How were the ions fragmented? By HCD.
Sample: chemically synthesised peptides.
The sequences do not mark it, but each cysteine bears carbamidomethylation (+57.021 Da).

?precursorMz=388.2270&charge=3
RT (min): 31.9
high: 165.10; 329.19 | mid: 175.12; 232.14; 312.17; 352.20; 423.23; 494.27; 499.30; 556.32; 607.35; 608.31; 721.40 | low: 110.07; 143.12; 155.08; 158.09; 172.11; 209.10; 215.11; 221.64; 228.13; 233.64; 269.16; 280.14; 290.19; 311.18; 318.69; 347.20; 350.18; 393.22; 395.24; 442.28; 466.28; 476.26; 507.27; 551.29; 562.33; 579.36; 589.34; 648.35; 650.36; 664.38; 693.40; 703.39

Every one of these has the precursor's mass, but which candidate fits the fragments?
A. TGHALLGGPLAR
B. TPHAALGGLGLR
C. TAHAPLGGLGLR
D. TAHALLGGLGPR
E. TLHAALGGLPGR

E, i.e. TLHAALGGLPGR. Matched b and y ions per candidate: 2 for A, 2 for B, 2 for C, 11 for D and 14 for E.

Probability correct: 0.99
Ion assignments: 329.19 (y3) | 165.10 (y3^2+) | 721.40 (b8) | 494.27 (b5) | 175.12 (y1) | 556.32 (y6) | 232.14 (y2) | 423.23 (b4) | 352.20 (b3) | 312.17 (y3-NH3) | 607.35 (b6) | 499.30 (y5) | 693.40 (a8) | 110.07 (immonium H) | 703.39 (b8-H2O) | 664.38 (b7) | 209.10 (HA internal) | 442.28 (y4) | 466.28 (a5) | 280.14 (HAA internal) | 311.18 (y3-H2O) | 476.26 (b5-H2O) | 215.11 (y2-NH3) | 393.22 (LHAA internal) | 579.36 (a6) | 158.09 (y1-NH3) | 221.64 (y4^2+) | 395.24 (a4) | 589.34 (b6-H2O) | 228.13 (LGG internal) | 155.08 (PG internal)